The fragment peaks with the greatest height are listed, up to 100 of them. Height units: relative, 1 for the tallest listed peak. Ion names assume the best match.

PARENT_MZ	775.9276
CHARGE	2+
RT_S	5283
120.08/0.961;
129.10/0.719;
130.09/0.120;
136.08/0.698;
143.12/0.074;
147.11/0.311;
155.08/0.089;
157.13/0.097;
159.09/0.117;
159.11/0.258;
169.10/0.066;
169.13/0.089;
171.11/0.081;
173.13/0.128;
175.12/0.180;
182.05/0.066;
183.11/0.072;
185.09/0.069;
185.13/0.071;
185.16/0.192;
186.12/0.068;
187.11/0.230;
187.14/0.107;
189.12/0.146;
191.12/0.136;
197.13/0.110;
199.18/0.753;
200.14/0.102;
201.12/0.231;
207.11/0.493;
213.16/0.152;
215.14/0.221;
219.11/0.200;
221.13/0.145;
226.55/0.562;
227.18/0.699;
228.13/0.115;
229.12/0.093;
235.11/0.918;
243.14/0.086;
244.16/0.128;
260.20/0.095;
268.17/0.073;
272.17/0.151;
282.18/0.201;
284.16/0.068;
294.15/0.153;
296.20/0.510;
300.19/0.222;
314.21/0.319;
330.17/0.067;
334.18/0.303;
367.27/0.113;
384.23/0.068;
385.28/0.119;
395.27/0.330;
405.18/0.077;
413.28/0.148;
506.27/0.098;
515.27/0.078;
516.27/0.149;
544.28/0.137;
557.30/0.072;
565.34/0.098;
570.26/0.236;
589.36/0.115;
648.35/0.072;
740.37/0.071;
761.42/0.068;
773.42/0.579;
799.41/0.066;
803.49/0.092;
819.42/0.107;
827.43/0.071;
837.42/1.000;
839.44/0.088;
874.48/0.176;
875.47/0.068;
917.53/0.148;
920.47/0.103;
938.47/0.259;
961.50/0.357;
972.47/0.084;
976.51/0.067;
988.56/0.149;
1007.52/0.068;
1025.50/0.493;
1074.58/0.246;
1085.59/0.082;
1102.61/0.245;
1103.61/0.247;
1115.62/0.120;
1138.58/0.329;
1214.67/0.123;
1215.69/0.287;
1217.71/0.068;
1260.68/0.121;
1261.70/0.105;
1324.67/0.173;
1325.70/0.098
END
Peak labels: 147.11 [y1+], 294.15 [y2+], 570.26 [y4+], 740.37 [y6+], 837.42 [y7+], 938.47 [y8+], 1025.50 [y9+], 1138.58 [y10+], 1324.67 [y12+], 227.18 [b2+], 314.21 [b3+], 413.28 [b4+], 129.10 [y1-H2O+], 130.09 [y1-NH3+], 405.18 [y3-H2O+], 773.42 [y7-CH4SO+], 819.42 [y7-H2O+], 920.47 [y8-H2O+], 961.50 [y9-CH4SO+], 1074.58 [y10-CH4SO+], 1260.68 [y12-CH4SO+], 296.20 [b3-H2O+], 395.27 [b4-H2O+], 199.18 [a2+], 385.28 [a4+], 268.17 [int. PGI], 282.18 [int. LSV-H2O], 300.19 [int. LSV], 544.28 [int. PGIFE], 120.08 [imm. F]
Sequence: LLSVLSTPGIFEM(ox)K
Certainty: confident
Competing matches: none in contention
Mods: oxidation on M13 | Formula: C71H119N15O21S | Monoisotopic mass: 1549.8426 Da | Precursor error: -1.2 ppm | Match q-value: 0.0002 | Protein: Membrane-associated Zn-dependent protease (Ferpe_1301, H9UCY5) | Taxon: Fervidobacterium pennivorans | Precursor neutral mass: 1549.841 Da | Order not fixed by the main ion series: G9-I10, F11-E12

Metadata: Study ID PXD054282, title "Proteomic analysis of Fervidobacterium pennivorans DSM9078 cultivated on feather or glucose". Sample from Fervidobacterium pennivorans DSM 9078. The sample: strain: DSM 9078; genome: CP003260. Protease: trypsin. Spectra were acquired on Orbitrap Exploris 480.